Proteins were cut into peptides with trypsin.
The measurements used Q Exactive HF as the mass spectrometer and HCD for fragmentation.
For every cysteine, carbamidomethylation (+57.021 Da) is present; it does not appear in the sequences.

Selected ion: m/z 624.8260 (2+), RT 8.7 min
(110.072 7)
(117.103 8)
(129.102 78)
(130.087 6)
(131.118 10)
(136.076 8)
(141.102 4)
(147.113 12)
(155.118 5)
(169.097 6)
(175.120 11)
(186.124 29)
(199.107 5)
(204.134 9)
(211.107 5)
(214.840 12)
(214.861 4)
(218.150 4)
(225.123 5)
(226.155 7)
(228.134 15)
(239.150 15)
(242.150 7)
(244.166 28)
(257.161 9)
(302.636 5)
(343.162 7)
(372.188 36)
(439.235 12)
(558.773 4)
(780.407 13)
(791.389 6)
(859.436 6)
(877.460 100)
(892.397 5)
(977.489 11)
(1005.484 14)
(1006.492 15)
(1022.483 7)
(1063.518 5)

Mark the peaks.
136.076 -> imm Y | 169.097 -> b2-NH3 | 175.120 -> y1 | 186.124 -> b2 | 239.150 -> b3-H2O | 257.161 -> b3 | 372.188 -> b4 | 439.235 -> y7^2 | 780.407 -> y6 | 877.460 -> y7 | 1063.518 -> y9

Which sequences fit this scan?
GKADPPMYTIR
Confidence: 99%

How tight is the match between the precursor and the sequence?
The calculated m/z comes out at 624.8239, for an error of +3.4 ppm.

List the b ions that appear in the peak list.
b2, b3 and b4.